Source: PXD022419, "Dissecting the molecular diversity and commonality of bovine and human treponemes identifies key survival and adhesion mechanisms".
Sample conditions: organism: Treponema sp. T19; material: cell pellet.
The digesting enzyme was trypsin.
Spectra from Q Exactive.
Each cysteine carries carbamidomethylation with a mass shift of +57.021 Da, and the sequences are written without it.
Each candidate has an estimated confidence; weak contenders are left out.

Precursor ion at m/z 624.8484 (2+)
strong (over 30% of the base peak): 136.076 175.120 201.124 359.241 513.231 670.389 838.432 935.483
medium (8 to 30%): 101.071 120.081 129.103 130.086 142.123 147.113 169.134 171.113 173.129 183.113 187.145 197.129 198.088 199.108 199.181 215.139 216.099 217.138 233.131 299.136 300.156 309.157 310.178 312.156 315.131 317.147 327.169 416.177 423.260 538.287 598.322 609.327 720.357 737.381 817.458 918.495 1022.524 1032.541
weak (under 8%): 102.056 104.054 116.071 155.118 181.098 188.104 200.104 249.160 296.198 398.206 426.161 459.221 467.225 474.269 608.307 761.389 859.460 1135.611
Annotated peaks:
* 147.11 = y1
* 310.18 = y2
* 423.26 = y3
* 538.29 = y4
* 609.33 = y5
* 737.38 = y6
* 838.43 = y7
* 935.48 = y8
* 1135.61 = y10
* 201.12 = b2
* 129.10 = y1-H2O
* 130.09 = y1-NH3
* 720.36 = y6-NH3
* 183.11 = b2-H2O
* 296.20 = b3-H2O
* 173.13 = a2
* 300.16 = int(ADL)
* 309.16 = int(PTQ-H2O)
* 315.13 = int(QAD)
* 327.17 = int(PTQ)
* 398.21 = int(PTQA)
* 416.18 = int(TQAD)
* 513.23 = int(PTQAD)
* 101.07 = immonium Q
* 136.08 = immonium Y
Likeliest peptide: LSIPTQADLYK - 99%
Elemental formula: C57H93N13O18
Precursor mass error: +4.9 ppm
Share of listed intensity explained: 50%
Cleavages seen: 10 of 10
Stretches of unproven order: none